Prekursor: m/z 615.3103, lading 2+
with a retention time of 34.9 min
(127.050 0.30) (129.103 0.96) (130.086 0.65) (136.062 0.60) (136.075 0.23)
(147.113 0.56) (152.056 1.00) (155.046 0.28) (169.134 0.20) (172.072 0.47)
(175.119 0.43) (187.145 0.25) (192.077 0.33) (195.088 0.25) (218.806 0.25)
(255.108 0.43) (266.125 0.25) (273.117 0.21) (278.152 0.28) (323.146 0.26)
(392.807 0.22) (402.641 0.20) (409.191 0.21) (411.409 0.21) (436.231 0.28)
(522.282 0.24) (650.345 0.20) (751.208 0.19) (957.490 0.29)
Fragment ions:
y1-H2O	129.103
y1-NH3	130.086
y1	147.113
b2	172.072
b3-H2O	255.108
y8	957.490
internal LGHQ	436.231
y2	278.152
b2-NH3	155.046
internal GHQ	323.146
y4	522.282
b3	273.117
y3	409.191
y5	650.345
Shortlist:
1. GNTLGHQLMMK (firm, 99%)
Precursor error: +0.3 ppm
Share of listed intensity explained: 52%
Cleavages seen: 7 of 10
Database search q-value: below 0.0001
Protein: Acyl-CoA synthetase/acetyltransferase (PMI0398, B4EUX9)
Position in protein: 820-830
Stretches of unproven order: G1-N2, L4-H6

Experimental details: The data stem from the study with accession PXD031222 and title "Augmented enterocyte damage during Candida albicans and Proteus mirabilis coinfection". Organisms in this study: Candida albicans and Proteus mirabilis HI4320. Conditions of this sample: strain: HI4320; medium: KBM cell culture medium; treatment: none (unconditioned medium); time: 5 h. The peptides result from digestion with trypsin. Spectra from Q Exactive HF.